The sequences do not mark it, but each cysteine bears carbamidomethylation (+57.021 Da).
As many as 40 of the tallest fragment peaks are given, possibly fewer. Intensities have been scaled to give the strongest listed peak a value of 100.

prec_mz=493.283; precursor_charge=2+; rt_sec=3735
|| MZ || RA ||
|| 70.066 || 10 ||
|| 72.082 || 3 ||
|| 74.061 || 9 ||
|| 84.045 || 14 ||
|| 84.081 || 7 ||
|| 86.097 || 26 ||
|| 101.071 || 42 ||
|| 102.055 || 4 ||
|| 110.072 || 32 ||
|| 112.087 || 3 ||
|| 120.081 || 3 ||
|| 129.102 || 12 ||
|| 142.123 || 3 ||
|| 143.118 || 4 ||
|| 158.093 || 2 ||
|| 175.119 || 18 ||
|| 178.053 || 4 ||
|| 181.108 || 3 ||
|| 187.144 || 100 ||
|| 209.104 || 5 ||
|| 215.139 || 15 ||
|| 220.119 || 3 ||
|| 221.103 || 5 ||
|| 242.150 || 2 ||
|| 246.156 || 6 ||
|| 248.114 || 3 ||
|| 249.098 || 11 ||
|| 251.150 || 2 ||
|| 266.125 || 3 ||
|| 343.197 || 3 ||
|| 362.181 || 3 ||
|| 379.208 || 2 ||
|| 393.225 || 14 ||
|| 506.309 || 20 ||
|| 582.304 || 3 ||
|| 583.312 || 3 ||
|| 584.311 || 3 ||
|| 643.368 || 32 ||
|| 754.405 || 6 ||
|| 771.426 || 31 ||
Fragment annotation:
175.119 y1
246.156 y2
393.225 y3
506.309 y4
643.368 y5
771.426 y6
215.139 b2
343.197 b3
158.093 y1-17
754.405 y6-17
74.061 a1
187.144 a2
242.150 int. IQ
251.150 int. HL
266.125 int. QH
379.208 int. IQH
84.045 imm. Q-17
86.097 imm. L/I
101.071 imm. Q
110.072 imm. H
112.087 imm. R-17
120.081 imm. F
First choice: TIQHLFAR 99%
Mods: none
Chemical formula: C45H72N14O11
Calculated mass: 984.5505 Da
Bond coverage: 6 of 7
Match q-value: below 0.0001

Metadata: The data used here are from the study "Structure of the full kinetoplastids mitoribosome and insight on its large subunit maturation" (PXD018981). Organisms in this study: Leishmania tarentolae and Trypanosoma cruzi cruzi. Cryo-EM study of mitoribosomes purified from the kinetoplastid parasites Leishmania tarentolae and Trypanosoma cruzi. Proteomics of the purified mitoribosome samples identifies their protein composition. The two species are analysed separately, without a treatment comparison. Enzyme: trypsin. The instrument used was Q Exactive.